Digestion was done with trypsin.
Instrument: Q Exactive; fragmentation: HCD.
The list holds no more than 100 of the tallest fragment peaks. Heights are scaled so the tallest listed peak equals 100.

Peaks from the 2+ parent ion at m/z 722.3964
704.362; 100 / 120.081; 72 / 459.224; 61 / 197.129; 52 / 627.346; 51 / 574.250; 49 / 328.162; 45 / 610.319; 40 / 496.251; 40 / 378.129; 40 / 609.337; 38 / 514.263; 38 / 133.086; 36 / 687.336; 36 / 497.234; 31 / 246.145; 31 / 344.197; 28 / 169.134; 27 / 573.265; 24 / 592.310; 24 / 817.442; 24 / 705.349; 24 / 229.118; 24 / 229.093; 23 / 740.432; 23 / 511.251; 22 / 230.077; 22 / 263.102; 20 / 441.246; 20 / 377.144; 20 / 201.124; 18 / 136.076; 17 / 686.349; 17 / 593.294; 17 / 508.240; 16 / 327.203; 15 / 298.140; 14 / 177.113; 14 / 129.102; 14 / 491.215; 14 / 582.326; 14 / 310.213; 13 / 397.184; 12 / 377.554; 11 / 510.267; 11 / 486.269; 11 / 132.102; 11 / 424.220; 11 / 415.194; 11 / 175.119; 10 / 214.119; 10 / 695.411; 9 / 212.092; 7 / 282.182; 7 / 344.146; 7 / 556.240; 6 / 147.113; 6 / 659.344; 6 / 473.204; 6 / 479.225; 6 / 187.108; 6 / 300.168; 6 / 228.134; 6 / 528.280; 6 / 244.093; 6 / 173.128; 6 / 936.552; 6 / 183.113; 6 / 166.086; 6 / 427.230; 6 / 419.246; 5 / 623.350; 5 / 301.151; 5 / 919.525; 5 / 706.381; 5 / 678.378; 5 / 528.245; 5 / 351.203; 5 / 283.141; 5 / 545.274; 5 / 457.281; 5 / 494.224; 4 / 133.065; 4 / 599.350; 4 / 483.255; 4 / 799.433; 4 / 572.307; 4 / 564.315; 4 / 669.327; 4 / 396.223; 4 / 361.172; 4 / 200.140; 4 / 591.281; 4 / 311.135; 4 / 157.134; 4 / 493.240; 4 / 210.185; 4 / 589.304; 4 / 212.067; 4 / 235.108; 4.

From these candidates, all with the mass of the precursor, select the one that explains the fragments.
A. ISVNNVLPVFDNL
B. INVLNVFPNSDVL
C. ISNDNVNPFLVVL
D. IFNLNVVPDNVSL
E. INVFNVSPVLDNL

The answer is A.

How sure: 99%
Fragment assignments: F immonium at 120.081, y1 at 132.102, a2 at 173.128, b2-H2O at 183.113, b2 at 201.124, y2-H2O at 228.134, y2-NH3 at 229.118, y2 at 246.145, b3-H2O at 282.182, internal SVN-H2O at 283.141, internal SVN at 301.151, internal VLP at 310.213, internal NVL at 327.203, internal VNN at 328.162, y3-NH3 at 344.146, internal PVF at 344.197, y3 at 361.172, internal FDN at 377.144, b4-H2O at 396.223, internal SVNN at 415.194, internal VNNV at 427.230, internal NNVL at 441.246, internal LPVF at 457.281, internal PVFD at 459.224, y4-NH3 at 491.215, y4 at 508.240, b5-H2O at 510.267, b5-NH3 at 511.251, b5 at 528.280, internal PVFDN at 573.265, y5-H2O at 589.304, a6 at 599.350, b6-H2O at 609.337, b6-NH3 at 610.319, b6 at 627.346, y6-H2O at 686.349, y6-NH3 at 687.336, y6 at 704.362, b7 at 740.432, y7-H2O at 799.433, y7 at 817.442, b9-NH3 at 919.525, b9 at 936.552